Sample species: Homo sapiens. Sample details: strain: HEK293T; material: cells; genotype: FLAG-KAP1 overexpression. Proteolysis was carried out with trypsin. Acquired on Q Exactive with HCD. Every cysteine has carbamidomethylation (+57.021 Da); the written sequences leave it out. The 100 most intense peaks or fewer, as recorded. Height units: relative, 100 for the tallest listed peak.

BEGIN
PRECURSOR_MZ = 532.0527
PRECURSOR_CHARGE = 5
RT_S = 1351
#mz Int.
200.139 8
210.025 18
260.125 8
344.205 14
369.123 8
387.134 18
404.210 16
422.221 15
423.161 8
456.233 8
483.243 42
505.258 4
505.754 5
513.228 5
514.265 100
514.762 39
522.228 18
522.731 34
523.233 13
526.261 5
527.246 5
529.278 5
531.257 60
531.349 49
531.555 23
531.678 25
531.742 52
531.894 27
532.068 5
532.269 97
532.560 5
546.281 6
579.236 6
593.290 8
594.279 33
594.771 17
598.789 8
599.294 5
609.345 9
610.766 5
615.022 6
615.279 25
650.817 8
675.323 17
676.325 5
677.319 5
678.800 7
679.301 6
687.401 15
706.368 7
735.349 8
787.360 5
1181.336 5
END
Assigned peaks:
456.233 y4
593.290 y5 +H
706.368 y6 +L
422.221 y7 2+ +H
514.265 y9 2+ +PS
594.279 y10 2+ +C
650.817 y11 2+ +I
787.360 y20 3+
200.139 b2 +KA
598.789 b11 2+
678.800 b12 2+ +C
735.349 b13 2+ +I
505.258 y9-H2O 2+
505.754 y9-NH3 2+
514.762 y9 2+ isotope
599.294 b11 2+ isotope
679.301 b12 2+ isotope
Best match: KAPPGEECKQACICPSHLHSHGR
Probability: 90%
Other candidates: nothing close
Modifications: only the fixed ones | Calculated mass: 2655.2217 Da | Bond coverage: 10 of 22 | Precursor neutral mass: 2655.227 Da | Order not shown by the fragments: K1-A2, P4-A11, P15-S16, S20-R23